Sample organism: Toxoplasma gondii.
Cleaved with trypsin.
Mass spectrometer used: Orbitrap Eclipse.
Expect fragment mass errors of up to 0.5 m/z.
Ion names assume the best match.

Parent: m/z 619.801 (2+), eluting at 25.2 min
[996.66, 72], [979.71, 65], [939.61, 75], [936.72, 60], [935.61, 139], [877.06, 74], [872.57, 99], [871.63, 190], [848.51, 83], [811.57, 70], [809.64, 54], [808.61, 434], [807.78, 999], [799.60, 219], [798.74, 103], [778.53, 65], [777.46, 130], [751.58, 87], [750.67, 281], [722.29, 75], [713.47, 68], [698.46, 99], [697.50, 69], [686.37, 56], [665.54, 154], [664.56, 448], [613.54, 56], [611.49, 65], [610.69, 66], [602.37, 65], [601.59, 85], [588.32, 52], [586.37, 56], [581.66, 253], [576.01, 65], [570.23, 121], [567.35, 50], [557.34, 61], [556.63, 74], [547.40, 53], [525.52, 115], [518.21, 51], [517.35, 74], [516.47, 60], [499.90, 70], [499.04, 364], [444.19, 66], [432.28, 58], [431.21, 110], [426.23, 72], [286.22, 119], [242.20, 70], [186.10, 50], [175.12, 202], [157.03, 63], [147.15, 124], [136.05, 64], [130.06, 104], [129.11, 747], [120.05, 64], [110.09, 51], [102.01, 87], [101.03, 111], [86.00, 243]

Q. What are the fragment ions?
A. 517.35 y5 | 664.56 y6 | 777.46 y7 | 848.51 y8 | 935.61 y9 | 175.12 b2 | 722.29 b7 | 129.11 y1-H2O | 242.20 y2-H2O | 157.03 b2-H2O | 286.22 b3-H2O | 444.19 b5-H2O | 557.34 b6-H2O | 147.15 y1 or a2 | 86.00 imm(L/I) | 665.54 y6 13C | 778.53 y7 13C | 936.72 y9 13C

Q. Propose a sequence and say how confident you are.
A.
#1 SSESAIM(ox)GEALK: very high

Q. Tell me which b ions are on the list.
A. b2 and b7.

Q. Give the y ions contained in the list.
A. y5, y6, y7, y8 and y9.

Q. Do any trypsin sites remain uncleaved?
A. There are none.